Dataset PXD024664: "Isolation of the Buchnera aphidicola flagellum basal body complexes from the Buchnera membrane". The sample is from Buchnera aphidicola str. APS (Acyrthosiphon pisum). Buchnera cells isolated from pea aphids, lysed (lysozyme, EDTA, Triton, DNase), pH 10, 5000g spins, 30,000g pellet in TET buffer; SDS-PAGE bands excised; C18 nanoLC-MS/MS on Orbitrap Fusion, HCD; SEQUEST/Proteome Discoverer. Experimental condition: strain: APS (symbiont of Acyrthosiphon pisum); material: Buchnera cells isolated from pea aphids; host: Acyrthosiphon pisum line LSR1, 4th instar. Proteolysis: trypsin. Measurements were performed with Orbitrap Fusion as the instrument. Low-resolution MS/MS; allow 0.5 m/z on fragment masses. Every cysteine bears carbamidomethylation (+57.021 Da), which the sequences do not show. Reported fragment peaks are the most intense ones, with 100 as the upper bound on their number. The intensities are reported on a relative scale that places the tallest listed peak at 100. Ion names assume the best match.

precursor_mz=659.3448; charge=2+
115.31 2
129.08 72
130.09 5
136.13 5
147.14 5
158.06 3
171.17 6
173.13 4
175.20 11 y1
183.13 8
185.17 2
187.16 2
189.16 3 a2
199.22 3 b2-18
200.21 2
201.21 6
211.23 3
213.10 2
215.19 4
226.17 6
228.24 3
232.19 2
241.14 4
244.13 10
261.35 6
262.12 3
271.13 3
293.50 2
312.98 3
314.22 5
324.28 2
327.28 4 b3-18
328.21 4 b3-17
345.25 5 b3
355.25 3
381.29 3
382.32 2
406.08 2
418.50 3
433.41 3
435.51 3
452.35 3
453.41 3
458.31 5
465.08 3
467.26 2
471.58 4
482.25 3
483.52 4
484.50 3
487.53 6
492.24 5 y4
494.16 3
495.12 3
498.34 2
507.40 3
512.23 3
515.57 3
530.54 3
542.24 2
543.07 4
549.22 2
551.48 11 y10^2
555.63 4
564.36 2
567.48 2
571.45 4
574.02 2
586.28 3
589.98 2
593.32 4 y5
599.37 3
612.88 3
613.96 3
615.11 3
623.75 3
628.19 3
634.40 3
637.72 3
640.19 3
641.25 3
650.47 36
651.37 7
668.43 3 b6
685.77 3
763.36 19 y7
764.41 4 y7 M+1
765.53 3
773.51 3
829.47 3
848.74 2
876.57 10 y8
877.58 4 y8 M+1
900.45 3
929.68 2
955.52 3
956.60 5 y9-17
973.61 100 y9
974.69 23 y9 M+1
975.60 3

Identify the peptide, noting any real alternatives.
#1 TDKPLIGTGMER, probability 0.99

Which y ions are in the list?
y1, y4, y5, y7, y8, y9 and y10.